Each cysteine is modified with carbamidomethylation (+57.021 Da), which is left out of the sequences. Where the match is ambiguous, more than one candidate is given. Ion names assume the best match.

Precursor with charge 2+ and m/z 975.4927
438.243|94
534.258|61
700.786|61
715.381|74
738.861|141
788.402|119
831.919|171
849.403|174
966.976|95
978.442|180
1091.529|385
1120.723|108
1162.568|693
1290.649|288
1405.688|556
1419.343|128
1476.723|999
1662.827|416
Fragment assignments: 534.26 y4 | 738.86 y13++ | 788.40 y14++ | 831.92 y15++ | 849.40 y7 | 966.98 precursor-NH3++ | 978.44 y8 | 1091.53 y9 | 1162.57 y10 | 1290.65 y11 | 1405.69 y12 | 1476.72 y13 | 1662.83 y15
Best hit: STVSVADKAIESVEETER - 0.99
PTMs: none
Formula: C80H136N22O34
Calculated monoisotopic mass: 1948.9589 Da
Error: +6.1 ppm
Matched intensity: 90%
Backbone bonds with an ion: 10 of 17
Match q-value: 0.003
Cleavage: one end was not made by the enzyme
Residues whose order the peaks leave open: S1-V3, S12-E14, E15-R18

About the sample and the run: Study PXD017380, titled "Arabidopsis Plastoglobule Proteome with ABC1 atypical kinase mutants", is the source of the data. The sample derives from Arabidopsis thaliana. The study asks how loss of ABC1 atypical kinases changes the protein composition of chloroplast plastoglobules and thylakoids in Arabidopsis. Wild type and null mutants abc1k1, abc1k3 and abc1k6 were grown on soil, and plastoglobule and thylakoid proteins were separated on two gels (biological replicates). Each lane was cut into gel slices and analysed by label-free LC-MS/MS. Conditions of this sample: strain: Col-0; time: 2.5 weeks growth; medium: soil, 16 hour photoperiod. Proteolysis was carried out with trypsin. Instrument | Q Exactive.